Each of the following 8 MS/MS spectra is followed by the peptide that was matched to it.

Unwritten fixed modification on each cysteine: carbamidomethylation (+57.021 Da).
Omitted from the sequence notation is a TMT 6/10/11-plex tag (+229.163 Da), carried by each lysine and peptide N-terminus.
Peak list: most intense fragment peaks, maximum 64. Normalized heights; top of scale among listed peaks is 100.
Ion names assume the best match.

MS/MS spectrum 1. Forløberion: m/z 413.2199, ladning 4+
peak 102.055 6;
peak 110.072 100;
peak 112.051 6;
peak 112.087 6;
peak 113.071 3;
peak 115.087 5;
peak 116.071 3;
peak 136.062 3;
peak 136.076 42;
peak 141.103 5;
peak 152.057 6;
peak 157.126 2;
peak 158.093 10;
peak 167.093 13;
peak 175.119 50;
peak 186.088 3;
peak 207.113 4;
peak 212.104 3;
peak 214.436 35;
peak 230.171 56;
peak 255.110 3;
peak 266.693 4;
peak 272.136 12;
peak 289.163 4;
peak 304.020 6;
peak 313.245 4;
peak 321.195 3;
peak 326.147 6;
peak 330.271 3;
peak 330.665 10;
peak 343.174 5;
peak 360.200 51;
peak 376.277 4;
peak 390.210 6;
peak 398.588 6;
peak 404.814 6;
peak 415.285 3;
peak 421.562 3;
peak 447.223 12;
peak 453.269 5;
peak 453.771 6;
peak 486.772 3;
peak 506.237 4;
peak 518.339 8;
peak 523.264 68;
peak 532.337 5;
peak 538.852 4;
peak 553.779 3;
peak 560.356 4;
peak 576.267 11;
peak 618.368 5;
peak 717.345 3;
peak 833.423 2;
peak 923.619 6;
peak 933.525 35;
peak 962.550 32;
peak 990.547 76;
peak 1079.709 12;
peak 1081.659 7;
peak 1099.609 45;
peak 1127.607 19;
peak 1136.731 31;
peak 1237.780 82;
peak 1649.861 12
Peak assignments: y1 (175.119), y2 (289.163), y3 (360.200), y4 (523.264), y5(2+) (330.665), y6 (717.345), b2 (447.223), b3 (576.267), b4 (933.525), b5 (990.547), b6 (1127.607), y1-NH3 (158.093), y2-NH3 (272.136), y3-NH3 (343.174), y4-NH3 (506.237), b5-H2O(2+) (486.772), a5 (962.550), a6 (1099.609), precursor (1649.861), internal AN (186.088), internal KG (415.285), immonium E (102.055), immonium H (110.072), immonium R-NH3 (112.087), immonium Y (136.076), whole tag (230.171)
Peptide candidates:
* CGEKGHYANR (near certain)
Modified residues: only the fixed ones; Molecular formula: C64[13C]8H114N20[15N]2O20S; Source protein: Cleavage and polyadenylation specificity factor subunit 4 (CPSF4, O95639); Precursor neutral mass: 1648.850 Da

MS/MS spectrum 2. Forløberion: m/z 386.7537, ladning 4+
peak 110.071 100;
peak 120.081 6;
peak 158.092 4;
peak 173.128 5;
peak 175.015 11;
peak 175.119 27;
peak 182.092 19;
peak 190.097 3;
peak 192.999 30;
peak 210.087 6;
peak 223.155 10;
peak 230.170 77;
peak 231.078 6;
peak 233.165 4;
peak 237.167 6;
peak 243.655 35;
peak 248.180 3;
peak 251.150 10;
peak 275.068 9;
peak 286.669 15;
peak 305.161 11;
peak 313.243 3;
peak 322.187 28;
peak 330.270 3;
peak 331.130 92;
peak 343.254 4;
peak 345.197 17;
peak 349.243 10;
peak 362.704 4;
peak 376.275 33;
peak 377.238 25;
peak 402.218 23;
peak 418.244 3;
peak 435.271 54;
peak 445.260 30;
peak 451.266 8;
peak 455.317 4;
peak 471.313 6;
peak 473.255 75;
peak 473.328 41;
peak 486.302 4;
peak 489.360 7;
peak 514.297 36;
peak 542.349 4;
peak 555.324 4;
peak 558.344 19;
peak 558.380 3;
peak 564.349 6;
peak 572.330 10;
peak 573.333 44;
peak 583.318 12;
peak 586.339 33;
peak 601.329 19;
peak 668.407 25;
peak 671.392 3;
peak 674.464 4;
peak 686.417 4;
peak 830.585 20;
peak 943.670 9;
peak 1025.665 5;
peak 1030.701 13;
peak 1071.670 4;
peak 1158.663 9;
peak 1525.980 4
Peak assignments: y1 (376.275), y2 (473.328), y2(2+) (237.167), y3 (830.585), y4 (943.670), y5 (1030.701), b1 (377.238), b2 (514.297), b3 (601.329), b5 (1071.670), y2-H2O (455.317), b3-H2O (583.318), a1 (349.243), a2 (486.302), a3 (573.333), internal SLK (558.380), immonium H (110.071), immonium F (120.081), whole tag (230.170)
Peptide candidates:
* FHSLKPK (near certain)
Modified residues: only the fixed ones; Molecular formula: C65[13C]12H125N14[15N]3O15; Precursor neutral mass: 1542.986 Da

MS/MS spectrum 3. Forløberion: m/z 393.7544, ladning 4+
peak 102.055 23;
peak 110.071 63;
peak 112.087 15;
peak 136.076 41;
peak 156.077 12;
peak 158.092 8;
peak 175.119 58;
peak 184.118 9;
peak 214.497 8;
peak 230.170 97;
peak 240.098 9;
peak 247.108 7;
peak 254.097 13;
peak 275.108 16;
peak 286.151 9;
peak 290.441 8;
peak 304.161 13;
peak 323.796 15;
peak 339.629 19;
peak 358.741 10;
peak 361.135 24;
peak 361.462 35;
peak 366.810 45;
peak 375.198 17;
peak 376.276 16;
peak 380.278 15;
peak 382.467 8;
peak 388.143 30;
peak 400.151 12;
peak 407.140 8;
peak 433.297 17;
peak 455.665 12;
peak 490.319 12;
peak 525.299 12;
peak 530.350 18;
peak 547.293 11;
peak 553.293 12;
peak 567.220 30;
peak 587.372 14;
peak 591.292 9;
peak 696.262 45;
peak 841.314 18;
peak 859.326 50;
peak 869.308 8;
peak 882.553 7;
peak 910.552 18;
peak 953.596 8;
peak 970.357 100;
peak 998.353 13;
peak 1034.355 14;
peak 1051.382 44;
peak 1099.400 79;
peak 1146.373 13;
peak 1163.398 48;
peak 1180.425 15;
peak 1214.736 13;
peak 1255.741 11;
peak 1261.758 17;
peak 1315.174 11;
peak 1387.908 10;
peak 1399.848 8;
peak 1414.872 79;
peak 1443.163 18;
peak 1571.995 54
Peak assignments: y1 (376.276), y2 (433.297), y3 (490.319), y4 (587.372), precursor (1571.995), immonium R-NH3 (112.087), whole tag (230.170)
Peptide candidates:
* KGGQRPGGK (very likely)
Modified residues: only the fixed ones; Molecular formula: C60[13C]12H125N18[15N]3O17; Source protein: Ribosome biogenesis regulatory protein homolog (RRS1, Q15050); Precursor neutral mass: 1570.988 Da

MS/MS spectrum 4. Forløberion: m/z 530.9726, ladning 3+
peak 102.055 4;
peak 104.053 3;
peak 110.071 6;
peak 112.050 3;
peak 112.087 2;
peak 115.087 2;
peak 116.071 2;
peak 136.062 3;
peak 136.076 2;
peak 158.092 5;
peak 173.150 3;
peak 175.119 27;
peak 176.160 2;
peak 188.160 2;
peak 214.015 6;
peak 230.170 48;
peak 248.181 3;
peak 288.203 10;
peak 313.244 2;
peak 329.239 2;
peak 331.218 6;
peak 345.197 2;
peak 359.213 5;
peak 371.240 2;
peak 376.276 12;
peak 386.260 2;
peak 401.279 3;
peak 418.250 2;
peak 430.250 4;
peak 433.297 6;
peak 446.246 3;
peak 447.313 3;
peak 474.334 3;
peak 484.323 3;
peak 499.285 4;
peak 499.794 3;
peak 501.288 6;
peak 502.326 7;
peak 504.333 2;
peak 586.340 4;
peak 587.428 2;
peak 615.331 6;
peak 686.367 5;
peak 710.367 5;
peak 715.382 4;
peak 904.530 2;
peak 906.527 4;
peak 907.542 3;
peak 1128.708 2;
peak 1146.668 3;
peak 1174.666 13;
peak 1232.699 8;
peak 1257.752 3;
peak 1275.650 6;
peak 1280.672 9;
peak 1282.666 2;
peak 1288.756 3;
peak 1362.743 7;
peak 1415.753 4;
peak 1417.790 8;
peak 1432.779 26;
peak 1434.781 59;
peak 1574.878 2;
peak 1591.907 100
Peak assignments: y1 (175.119), y9 (1232.699), b1 (359.213), b2 (430.250), b3 (501.288), b4 (615.331), b5 (686.367), b7 (1174.666), y1-NH3 (158.092), a1 (331.218), a7 (1146.668), immonium E (102.055), immonium M (104.053), immonium R-NH3 (112.087), whole tag (230.170)
Peptide candidates:
* EAANAMKLER (near certain)
Modified residues: only the fixed ones; Molecular formula: C62[13C]8H121N17[15N]2O20S; Source protein: Long-chain-fatty-acid--CoA ligase 4 (ACSL4, O60488); Precursor neutral mass: 1589.896 Da

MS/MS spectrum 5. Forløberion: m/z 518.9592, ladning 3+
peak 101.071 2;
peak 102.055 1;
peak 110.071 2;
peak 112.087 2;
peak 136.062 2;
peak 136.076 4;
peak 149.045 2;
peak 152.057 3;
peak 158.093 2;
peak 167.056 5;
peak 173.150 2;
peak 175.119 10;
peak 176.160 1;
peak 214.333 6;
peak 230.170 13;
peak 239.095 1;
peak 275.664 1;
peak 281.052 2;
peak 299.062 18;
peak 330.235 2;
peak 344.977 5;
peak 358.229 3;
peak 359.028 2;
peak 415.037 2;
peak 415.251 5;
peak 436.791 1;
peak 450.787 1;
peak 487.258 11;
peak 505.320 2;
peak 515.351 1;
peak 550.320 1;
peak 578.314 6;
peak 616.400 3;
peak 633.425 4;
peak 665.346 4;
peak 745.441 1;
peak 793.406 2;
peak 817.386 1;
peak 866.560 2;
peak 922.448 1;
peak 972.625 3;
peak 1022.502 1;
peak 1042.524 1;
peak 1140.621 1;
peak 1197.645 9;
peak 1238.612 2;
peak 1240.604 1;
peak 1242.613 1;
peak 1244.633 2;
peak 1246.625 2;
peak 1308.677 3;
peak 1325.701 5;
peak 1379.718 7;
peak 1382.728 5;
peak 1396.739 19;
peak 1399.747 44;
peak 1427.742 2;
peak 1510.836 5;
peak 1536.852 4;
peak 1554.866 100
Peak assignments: y1 (175.119), y3 (633.425), y7 (1140.621), y8 (1197.645), b1 (358.229), b2 (415.251), b3 (578.314), b4 (665.346), b5 (793.406), b6 (922.448), y1-NH3 (158.093), y2-NH3 (515.351), y3-NH3 (616.400), y4-NH3 (745.441), a1 (330.235), a3 (550.320), precursor (1554.866), immonium Q (101.071), immonium E (102.055), immonium R-NH3 (112.087), immonium Y (136.076), whole tag (230.170)
Peptide candidates:
* QGYSQETKR (near certain)
Modified residues: only the fixed ones; Molecular formula: C61[13C]8H113N17[15N]2O21; Source protein: Protein prenyltransferase alpha subunit repeat-containing protein 1 (PTAR1, Q7Z6K3); Precursor neutral mass: 1553.856 Da

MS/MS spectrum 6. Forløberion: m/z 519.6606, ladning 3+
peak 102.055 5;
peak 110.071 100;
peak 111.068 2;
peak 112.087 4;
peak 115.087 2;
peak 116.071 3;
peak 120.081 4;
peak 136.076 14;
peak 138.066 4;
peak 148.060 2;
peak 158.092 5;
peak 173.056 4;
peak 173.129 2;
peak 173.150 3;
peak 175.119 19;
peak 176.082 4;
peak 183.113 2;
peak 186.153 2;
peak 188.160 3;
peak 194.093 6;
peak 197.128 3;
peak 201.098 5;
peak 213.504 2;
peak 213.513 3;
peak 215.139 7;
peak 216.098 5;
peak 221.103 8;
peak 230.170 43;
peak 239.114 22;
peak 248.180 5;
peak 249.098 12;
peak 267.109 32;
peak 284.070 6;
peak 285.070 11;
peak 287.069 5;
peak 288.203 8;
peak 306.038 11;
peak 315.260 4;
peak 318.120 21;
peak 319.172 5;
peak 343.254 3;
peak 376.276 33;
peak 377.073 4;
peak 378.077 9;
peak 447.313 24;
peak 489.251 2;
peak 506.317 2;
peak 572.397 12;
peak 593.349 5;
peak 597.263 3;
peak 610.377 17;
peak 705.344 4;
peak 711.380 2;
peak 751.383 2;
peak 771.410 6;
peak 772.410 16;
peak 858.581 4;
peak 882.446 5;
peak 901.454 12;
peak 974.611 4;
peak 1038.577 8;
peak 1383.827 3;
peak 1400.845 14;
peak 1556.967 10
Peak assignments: y1 (376.276), y3 (572.397), b1 (343.254), b2 (506.317), b3 (593.349), a1 (315.260), precursor (1556.967), immonium H (110.071), immonium R-NH3 (112.087), immonium Y (136.076), whole tag (230.170)
Peptide candidates:
* LYSVHRPVK (very likely)
Modified residues: only the fixed ones; Molecular formula: C67[13C]8H123N17[15N]2O16; Source protein: Microfibrillar-associated protein 5 (MFAP5, Q13361); Precursor neutral mass: 1555.960 Da

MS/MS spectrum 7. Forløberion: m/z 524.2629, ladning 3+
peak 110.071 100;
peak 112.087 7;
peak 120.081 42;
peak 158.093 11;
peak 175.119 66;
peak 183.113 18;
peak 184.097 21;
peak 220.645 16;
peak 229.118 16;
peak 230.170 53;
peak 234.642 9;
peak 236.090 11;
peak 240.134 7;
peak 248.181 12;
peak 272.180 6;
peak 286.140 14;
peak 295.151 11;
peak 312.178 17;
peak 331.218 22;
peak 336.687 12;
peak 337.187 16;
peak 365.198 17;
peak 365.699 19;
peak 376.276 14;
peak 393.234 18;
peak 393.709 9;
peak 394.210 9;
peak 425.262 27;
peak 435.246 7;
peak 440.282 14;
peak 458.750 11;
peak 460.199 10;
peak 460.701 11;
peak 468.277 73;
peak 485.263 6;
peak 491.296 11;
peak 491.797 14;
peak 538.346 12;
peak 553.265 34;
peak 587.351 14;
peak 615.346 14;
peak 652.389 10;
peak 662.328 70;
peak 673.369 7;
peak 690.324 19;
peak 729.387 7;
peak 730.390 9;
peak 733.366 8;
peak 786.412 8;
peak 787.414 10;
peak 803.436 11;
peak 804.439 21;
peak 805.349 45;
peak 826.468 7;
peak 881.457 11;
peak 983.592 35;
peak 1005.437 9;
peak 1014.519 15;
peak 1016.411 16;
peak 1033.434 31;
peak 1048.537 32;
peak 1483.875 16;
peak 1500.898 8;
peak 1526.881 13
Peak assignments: y1 (175.119), y2 (312.178), y3 (425.262), y4 (538.346), y5 (652.389), y7 (881.457), b1 (393.234), b2 (553.265), b3 (690.324), b4 (805.349), b5(2+) (460.199), b6 (1033.434), y1-NH3 (158.093), y2-NH3 (295.151), b6-NH3 (1016.411), a3 (662.328), a6 (1005.437), immonium H (110.071), immonium R-NH3 (112.087), whole tag (230.170), b5(2+) iso1 (460.701)
Peptide candidates:
* YCHDNNIIHR (near certain)
Modified residues: only the fixed ones; Molecular formula: C64[13C]4H104N21[15N]O19S; Source protein: Peripheral plasma membrane protein CASK (CASK, O14936); Precursor neutral mass: 1569.767 Da

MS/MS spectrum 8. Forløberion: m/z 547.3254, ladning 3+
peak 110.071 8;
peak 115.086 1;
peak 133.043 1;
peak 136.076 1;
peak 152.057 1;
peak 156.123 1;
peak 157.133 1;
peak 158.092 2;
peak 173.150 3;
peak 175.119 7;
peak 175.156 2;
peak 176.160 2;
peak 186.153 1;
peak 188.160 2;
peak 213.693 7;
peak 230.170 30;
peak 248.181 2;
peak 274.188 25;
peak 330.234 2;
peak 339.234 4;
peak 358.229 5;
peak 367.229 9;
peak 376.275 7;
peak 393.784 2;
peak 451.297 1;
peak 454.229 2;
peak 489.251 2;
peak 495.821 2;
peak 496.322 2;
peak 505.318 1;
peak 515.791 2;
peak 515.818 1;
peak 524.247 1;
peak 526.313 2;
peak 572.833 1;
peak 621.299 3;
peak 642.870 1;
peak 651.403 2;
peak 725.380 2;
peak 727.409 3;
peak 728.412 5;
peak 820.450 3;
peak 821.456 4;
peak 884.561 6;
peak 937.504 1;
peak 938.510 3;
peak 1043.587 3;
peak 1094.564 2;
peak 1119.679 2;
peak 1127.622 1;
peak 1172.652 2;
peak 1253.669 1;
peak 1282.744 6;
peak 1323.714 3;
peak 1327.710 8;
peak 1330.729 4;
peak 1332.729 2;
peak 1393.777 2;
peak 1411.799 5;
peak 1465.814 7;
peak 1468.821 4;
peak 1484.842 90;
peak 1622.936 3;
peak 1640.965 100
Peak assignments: y1 (376.275), y2 (505.318), y4(2+) (495.821), y5 (1119.679), y6 (1282.744), b1 (358.229), a1 (330.234), immonium Y (136.076), whole tag (230.170), y4(2+) iso1 (496.322)
Peptide candidates:
* QYEKQEK (very likely)
Modified residues: only the fixed ones; Molecular formula: C65[13C]12H125N14[15N]3O21; Source protein: ATP-binding cassette sub-family F member 1 (ABCF1, Q8NE71); Precursor neutral mass: 1638.954 Da

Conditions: The sample under study is from Homo sapiens. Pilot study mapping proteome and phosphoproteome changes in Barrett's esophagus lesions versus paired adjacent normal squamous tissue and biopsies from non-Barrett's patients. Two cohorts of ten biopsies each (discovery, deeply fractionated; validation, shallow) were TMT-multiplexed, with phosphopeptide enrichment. enzyme=trypsin. The measurements were made on Q Exactive HF-X. Fragment peaks have been charge-reduced to 1+ wherever their charge could be determined.